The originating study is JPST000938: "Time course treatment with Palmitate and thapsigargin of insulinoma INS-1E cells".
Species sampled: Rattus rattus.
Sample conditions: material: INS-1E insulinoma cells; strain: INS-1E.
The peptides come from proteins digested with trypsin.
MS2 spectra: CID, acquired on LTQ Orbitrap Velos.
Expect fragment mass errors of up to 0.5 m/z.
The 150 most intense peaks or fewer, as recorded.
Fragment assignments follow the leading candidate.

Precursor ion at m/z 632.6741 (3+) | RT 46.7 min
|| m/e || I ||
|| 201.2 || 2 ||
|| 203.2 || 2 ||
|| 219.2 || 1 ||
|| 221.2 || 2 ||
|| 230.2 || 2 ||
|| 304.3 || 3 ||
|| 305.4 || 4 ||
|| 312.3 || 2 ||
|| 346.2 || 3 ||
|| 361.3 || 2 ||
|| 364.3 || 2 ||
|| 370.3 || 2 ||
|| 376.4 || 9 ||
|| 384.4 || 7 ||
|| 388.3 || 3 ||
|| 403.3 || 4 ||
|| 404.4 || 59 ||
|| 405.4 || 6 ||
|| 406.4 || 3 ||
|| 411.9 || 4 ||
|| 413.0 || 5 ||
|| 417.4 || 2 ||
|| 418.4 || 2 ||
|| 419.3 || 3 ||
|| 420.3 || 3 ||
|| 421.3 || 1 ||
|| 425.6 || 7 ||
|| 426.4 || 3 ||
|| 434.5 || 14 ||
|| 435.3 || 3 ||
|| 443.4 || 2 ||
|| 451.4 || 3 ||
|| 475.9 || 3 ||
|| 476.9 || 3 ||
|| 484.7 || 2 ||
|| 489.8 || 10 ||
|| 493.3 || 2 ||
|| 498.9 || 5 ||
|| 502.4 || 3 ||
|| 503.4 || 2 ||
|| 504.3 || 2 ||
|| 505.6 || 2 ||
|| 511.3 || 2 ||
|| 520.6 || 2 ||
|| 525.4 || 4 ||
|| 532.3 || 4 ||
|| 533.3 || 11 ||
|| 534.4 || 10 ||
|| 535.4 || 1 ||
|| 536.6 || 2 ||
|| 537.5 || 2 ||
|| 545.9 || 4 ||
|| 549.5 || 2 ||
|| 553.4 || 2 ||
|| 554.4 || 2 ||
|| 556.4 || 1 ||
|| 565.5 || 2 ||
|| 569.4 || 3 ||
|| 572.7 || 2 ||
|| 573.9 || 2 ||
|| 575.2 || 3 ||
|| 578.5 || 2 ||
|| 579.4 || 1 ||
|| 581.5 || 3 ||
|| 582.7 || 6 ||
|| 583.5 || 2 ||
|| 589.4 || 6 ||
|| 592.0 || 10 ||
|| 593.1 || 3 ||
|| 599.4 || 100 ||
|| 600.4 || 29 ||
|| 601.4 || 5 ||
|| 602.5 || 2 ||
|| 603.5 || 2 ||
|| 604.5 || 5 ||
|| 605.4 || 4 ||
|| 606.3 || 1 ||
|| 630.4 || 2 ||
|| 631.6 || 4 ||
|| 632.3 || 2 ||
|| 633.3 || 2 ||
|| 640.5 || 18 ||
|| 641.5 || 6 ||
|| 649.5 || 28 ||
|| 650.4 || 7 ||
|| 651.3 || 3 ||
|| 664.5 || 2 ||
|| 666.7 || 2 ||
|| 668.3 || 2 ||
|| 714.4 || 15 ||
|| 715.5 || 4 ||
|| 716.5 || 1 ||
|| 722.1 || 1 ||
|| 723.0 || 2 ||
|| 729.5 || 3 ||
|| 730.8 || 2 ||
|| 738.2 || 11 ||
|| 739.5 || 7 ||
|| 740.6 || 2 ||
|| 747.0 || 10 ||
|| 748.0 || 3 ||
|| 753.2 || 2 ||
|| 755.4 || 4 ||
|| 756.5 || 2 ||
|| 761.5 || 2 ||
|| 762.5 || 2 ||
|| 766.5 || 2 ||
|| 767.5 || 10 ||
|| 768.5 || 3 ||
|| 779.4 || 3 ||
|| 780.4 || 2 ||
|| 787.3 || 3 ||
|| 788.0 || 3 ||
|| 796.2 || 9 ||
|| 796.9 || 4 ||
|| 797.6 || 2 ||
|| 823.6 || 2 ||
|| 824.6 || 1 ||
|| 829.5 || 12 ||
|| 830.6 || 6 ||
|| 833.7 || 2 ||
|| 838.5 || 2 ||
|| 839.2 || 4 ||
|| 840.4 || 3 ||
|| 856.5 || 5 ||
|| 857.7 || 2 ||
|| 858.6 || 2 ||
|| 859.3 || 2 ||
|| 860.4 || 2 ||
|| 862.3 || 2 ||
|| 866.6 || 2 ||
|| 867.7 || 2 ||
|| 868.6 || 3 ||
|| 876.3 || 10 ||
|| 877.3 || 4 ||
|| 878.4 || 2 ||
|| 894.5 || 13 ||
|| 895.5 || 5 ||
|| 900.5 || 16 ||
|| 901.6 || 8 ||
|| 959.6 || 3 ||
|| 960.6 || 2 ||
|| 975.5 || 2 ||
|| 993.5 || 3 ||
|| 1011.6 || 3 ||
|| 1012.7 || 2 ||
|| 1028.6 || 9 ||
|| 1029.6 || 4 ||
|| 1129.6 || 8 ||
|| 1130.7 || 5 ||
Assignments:
502.4  y4
599.4  y5 +P
714.4  y6 +D
829.5  y7 +D
900.5  y8 +A
1028.6  y9 +Q
1129.6  y10 +T
747.0  y13(2+) +PEH
404.4  b1 +[+304.2054]-V
630.4  b3 +PE
767.5  b4 +H
868.6  b5 +T
592.0  b8(2+) +QAD
649.5  b9(2+) +D
581.5  y5-18
640.5  b9-18(2+)
796.2  b12-18(2+)
376.4  a1
405.4  b1 13C
600.4  y5 13C
715.5  y6 13C
768.5  b4 13C
830.6  y7 13C
901.6  y8 13C
1029.6  y9 13C
1130.7  y10 13C
Proposed sequence: [+304.2054]-VPEHTQADDPTLLR 99%
Formula: C75[13C]7H134N23[15N]O27 | Calculated mass: 1895.0055 Da | Precursor mass error: -2.7 ppm | Bond coverage: 9 of 13 | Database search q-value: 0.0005 | Source protein: Translation initiation factor eIF2B subunit delta (Eif2b4, Q63186) | Protein positions: 144-157 | Neutral mass: 1895.000 Da